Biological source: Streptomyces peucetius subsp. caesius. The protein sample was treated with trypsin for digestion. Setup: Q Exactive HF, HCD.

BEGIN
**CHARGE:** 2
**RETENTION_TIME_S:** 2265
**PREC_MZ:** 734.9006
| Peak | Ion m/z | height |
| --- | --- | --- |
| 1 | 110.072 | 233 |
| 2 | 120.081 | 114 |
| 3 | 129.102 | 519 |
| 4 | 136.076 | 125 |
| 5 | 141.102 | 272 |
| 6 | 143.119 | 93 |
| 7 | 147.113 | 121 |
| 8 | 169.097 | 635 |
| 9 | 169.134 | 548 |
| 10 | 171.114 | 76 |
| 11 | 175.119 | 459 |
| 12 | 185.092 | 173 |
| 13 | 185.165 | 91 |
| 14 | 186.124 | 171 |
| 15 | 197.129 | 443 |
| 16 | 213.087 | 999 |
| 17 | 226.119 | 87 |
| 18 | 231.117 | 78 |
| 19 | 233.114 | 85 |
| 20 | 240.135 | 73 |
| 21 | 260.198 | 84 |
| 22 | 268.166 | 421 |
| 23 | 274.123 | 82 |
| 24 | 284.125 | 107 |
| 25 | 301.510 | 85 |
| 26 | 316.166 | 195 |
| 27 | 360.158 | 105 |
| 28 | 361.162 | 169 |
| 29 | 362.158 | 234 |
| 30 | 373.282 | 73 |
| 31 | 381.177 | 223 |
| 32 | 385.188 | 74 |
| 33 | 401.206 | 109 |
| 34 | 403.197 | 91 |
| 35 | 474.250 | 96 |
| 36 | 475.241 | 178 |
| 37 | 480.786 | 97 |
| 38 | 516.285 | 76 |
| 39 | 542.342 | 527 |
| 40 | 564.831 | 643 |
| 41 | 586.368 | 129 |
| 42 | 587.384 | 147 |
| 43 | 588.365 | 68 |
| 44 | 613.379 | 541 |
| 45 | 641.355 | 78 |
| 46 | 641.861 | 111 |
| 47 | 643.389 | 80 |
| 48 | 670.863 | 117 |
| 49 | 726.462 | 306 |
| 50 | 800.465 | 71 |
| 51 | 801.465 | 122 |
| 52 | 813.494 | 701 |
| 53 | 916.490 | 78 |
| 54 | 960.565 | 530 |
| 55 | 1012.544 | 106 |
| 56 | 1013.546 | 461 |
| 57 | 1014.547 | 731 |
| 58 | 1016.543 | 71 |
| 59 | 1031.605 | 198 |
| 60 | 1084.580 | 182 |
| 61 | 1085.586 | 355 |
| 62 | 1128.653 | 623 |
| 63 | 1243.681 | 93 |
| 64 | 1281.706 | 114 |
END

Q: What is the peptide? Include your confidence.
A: GAPDPAFSLAPAAKR [almost certain]

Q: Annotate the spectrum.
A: imm(F) 120.081; y1 175.119; b3 226.119; int. APA 240.135; int. APD 284.125; int. PAF 316.166; int. APDP 381.177; int. PAFS 403.197; y9²⁺ 480.786; int. PAFSL 516.285; y5 542.342; y11²⁺ 564.831; y6 613.379; y7 726.462; y8 813.494; y9 960.565; y10 1031.605; y11 1128.653; y12 1243.681

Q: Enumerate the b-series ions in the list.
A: b3.

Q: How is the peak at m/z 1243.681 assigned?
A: m/z: 1243.681 | Ion: y12 | Description: the last 12 residues (DPAFSLAPAAKR), charge 1+